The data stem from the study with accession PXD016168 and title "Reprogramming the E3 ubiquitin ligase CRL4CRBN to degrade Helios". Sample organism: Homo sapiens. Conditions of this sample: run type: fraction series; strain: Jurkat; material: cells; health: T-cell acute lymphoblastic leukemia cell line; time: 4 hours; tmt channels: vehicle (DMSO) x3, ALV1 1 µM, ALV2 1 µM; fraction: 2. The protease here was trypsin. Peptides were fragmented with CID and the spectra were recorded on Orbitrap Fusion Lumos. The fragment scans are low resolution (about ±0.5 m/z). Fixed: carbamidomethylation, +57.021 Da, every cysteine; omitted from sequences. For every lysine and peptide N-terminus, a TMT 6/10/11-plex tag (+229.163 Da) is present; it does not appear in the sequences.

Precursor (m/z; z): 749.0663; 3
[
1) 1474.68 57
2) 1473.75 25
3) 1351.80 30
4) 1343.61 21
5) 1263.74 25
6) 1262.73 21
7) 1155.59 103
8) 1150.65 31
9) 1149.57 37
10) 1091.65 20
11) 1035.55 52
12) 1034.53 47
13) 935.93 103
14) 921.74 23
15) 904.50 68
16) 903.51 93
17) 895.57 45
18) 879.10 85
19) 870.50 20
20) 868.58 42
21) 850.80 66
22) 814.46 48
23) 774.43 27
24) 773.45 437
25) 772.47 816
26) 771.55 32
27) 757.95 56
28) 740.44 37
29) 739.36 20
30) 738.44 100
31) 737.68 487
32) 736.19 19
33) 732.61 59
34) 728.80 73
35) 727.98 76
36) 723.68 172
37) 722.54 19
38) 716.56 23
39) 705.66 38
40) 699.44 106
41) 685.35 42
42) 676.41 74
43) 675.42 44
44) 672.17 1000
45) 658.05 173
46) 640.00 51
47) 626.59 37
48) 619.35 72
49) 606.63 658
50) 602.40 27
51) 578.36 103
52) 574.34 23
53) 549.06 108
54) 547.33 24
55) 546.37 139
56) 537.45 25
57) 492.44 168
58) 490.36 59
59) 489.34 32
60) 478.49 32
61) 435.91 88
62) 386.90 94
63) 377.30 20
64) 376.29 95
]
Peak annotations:
672.17,b10++
772.47,y5
606.63,b9++
737.68,b11++
773.45,y5 iso1
492.44,b7++
546.37,y3
549.06,b8++
935.93,b15++
376.29,y1
386.90,y5++
903.51,y6
435.91,b6++
879.10,b14++ or y13-H2O++
904.50,y6 iso1
814.46,y12++
1034.53,y7
675.42,y4
1149.57,y8
489.34,y2
1150.65,y8 iso1
1473.75,b11
547.33,y3 iso1
1262.73,y9
377.30,y1 iso1
870.50,b6
Proposed sequence: AAVM[Oxidation]HDILDMMPEGIK
Estimated confidence: 0.99
Theoretical neutral mass: 2244.1722 Da; Precursor mass error: +2.2 ppm; Explained intensity: 70%; Bonds covered: 11 of 15; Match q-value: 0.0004; From protein: Pre-mRNA-processing-splicing factor 8 (PRPF8, Q6P2Q9); Protein positions: 687-702; Measured neutral mass: 2244.177 Da